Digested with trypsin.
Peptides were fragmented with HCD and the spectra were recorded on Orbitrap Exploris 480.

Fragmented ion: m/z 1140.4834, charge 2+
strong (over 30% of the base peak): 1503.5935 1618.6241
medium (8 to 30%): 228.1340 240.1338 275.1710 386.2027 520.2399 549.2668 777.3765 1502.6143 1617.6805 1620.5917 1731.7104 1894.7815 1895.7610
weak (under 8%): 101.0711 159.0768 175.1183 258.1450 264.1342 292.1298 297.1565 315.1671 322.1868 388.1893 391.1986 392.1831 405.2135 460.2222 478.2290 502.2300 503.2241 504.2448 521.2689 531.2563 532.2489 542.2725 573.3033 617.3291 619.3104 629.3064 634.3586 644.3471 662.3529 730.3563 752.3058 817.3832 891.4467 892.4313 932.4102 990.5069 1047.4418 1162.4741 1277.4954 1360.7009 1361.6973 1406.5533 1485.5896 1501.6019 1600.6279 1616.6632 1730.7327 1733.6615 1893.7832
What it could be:
1) ASVQYLDPEDDDDSTSGYFR	very high
PTMs: none | Monoisotopic mass: 2278.9502 Da | Mass error: +0.9 ppm | Explained intensity: 75% | Bonds covered: 17 of 19 | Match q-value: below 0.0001 | Protein: Porin (ropA2, Q1MJ66) | Position in protein: 316-335 | Organism: Rhizobium johnstonii | Observed mass: 2278.952 Da
Assigned peaks:
  101.07 imm(Q)
  159.08 b_2
  175.12 y_1
  228.13 int VQ
  240.13 b_3-H2O
  258.15 b_3
  264.13 int QY-CO
  292.13 int QY
  297.16 int SVQ-H2O
  315.17 int SVQ
  322.19 y_2
  386.20 b_4
  391.20 int VQY
  392.18 int YLD
  405.21 int QYL
  478.23 int SVQY
  520.24 int QYLD
  531.26 b_5-H2O
  532.25 b_5-NH3
  542.27 y_4
  549.27 b_5
  629.31 y_5
  634.36 a_6
  644.35 b_6-H2O
  662.35 b_6
  730.36 y_6
  752.31 y_13^2
  777.38 b_7
  817.38 y_7
  932.41 y_8
  1047.44 y_9
  1162.47 y_10
  1277.50 y_11
  1406.55 y_12
  1485.59 y_13-H2O
  1503.59 y_13
  1600.63 y_14-H2O
  1618.62 y_14
  1731.71 y_15
  1894.78 y_16